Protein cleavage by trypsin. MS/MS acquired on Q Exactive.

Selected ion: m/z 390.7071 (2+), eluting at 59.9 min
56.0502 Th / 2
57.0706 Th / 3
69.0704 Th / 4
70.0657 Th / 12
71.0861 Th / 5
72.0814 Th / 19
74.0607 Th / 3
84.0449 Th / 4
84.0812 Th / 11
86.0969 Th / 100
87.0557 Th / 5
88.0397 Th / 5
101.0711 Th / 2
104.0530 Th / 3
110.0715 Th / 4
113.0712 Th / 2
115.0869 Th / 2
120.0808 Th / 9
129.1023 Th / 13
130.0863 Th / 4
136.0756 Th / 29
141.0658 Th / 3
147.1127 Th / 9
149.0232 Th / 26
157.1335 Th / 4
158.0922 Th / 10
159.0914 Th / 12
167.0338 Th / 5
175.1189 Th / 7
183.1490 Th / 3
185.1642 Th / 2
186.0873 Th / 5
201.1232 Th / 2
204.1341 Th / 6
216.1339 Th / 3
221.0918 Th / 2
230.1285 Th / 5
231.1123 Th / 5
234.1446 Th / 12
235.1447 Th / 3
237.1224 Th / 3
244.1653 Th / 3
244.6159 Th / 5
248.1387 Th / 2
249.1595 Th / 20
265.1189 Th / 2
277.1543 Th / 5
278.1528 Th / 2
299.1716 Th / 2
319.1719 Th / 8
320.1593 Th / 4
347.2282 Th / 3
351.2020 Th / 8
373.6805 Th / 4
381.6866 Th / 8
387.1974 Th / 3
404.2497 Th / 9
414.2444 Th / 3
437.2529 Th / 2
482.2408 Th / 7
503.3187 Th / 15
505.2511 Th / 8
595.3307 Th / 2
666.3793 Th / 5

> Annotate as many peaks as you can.
84.0812 [K-NH3 immonium]; 86.0969 [L/I immonium]; 87.0557 [a1]; 104.0530 [M immonium]; 120.0808 [F immonium]; 129.1023 [y1-H2O]; 130.0863 [y1-NH3]; 147.1127 [y1]; 158.0922 [a2]; 186.0873 [b2]; 204.1341 [y2]; 299.1716 [b3]; 351.2020 [y3]; 482.2408 [y4]; 595.3307 [y5]

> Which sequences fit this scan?
NAIMFGK
Assignment confidence: secure, 98%
Also possible: -
Probably mixed in: IYVGLSK (2+, m/z 390.24): 234.1446 [y2]; 277.1543 [b2]; 347.2282 [y3]; 404.2497 [y4]; 503.3187 [y5]; 666.3793 [y6]